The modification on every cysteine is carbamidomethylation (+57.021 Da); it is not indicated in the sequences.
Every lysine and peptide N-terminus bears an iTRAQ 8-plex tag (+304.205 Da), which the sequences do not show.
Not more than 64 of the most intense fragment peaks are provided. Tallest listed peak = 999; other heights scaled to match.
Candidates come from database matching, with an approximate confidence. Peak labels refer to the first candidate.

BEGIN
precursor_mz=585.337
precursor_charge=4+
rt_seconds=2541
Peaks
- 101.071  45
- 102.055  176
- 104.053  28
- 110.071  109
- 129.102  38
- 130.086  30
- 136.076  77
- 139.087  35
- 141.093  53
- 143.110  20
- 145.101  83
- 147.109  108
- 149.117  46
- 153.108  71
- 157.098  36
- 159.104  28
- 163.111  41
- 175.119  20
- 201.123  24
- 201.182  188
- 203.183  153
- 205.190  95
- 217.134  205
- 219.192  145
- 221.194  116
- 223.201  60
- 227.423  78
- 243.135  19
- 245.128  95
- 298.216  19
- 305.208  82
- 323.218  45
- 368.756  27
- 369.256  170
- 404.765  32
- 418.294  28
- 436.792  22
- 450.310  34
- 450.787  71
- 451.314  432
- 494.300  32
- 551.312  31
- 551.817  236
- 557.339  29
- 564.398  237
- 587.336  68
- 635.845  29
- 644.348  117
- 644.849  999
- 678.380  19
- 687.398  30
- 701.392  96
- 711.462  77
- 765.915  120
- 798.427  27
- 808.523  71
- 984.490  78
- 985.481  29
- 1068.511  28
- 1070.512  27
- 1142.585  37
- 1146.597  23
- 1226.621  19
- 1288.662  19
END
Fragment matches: [(451.31, "y1 +K"), (564.40, "y2 +L"), (711.46, "y3 +F"), (808.52, "y4 +P"), (404.77, "y4²⁺"), (369.26, "b1²⁺ +K"), (450.79, "b2²⁺ +Y"), (494.30, "b3²⁺ +S"), (551.82, "b4²⁺ +D"), (587.34, "b5²⁺ +A"), (644.85, "b6²⁺ +D"), (701.39, "b7²⁺ +I"), (765.92, "b8²⁺ +E"), (635.85, "b6-H2O²⁺"), (217.13, "int(PF-CO)"), (245.13, "int(PF)"), (102.06, "imm E"), (136.08, "imm Y"), (305.21, "intact tag")]
Likeliest peptide: KYSDADIEPFLK
Probability correct: 0.99
Modified residues: only the fixed ones | Matched intensity: 58% | Bond coverage: 11 of 11 | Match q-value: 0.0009 | Protein match: Cytoskeleton-associated protein 5 (CKAP5, A0A8C2S3Q1) | Location: 1901-1912 | Protein's organism: Capra hircus

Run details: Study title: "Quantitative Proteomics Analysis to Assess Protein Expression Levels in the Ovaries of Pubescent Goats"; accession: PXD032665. The sample derives from Capra hircus. Digested with trypsin. Spectra were acquired on Q Exactive HF.